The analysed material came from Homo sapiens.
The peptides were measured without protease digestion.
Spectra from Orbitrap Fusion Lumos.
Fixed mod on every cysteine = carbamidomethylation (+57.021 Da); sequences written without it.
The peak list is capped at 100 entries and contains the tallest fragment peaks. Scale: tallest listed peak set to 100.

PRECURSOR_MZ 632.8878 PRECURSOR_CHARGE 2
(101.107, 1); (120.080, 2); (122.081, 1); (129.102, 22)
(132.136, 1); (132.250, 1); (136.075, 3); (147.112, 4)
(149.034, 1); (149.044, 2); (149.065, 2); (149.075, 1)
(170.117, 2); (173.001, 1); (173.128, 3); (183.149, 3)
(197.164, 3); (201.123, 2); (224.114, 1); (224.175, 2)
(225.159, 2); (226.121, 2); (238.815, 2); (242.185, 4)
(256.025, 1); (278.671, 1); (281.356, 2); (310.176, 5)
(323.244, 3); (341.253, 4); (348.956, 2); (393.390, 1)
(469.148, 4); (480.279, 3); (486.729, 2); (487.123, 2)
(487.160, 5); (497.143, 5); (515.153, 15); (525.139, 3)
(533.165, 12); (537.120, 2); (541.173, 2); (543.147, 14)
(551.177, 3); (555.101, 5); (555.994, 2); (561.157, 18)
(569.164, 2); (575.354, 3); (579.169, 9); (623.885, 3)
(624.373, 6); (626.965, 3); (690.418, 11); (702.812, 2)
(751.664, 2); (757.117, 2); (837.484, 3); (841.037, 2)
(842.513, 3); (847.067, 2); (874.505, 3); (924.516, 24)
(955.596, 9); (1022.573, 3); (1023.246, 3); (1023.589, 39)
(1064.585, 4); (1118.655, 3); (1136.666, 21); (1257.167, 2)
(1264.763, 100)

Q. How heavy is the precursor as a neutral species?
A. That works out to 1263.761 Da: (m/z − 1.00728) × 2.

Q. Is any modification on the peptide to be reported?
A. No reportable modification.

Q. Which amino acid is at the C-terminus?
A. Lysine [K].

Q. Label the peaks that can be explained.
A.
- 101.107: a1
- 120.080: immonium F
- 129.102: y1-H2O
- 136.075: immonium Y
- 147.112: y1
- 224.175: b2-H2O
- 225.159: b2-NH3
- 242.185: b2
- 310.176: y2
- 323.244: b3-H2O
- 341.253: b3
- 480.279: y4
- 575.354: b5
- 623.885: parent-H2O++
- 624.373: parent-NH3++
- 690.418: y6
- 837.484: y7
- 842.513: b8
- 924.516: y8
- 955.596: b9
- 1023.589: y9
- 1118.655: b10
- 1136.666: y10
- 1264.763: parent

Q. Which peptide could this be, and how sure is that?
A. KLVSFPIGIYK
Estimated confidence: very strong